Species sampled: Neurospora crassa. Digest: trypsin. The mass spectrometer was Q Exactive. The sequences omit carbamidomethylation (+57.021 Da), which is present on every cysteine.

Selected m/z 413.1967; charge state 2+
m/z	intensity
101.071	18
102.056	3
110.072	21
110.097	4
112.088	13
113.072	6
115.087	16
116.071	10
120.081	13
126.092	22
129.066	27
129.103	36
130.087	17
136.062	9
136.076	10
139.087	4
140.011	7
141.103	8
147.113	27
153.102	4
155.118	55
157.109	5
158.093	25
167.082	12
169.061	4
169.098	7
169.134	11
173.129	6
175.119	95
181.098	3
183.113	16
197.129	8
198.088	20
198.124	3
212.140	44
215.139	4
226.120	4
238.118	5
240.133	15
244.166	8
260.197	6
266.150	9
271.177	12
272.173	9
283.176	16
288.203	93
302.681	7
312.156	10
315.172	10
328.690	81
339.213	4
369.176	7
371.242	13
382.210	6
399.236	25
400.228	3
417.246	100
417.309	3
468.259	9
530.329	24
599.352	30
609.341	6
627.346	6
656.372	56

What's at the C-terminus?
R, arginine.

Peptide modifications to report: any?
Yes, record phosphorylation on S3.

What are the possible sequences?
#1 AGS(+79.97)LELR [secure, 99%]

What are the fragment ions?
175.12 [y1+ +R] | 288.20 [y2+ +L] | 417.25 [y3+ +E] | 530.33 [y4+ +L] | 129.07 [b2+ +AG] | 157.11 [y1-H2O+] | 158.09 [y1-NH3+] | 271.18 [y2-NH3+] | 399.24 [y3-H2O+] | 599.35 [y5-H3PO4+] | 656.37 [y6-H3PO4+] | 328.69 [y6-H3PO4++] | 198.09 [b3-H3PO4+] | 101.07 [a2+] | 102.06 [E immonium] | 112.09 [R-NH3 immonium]

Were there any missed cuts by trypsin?
Missed sites: 0.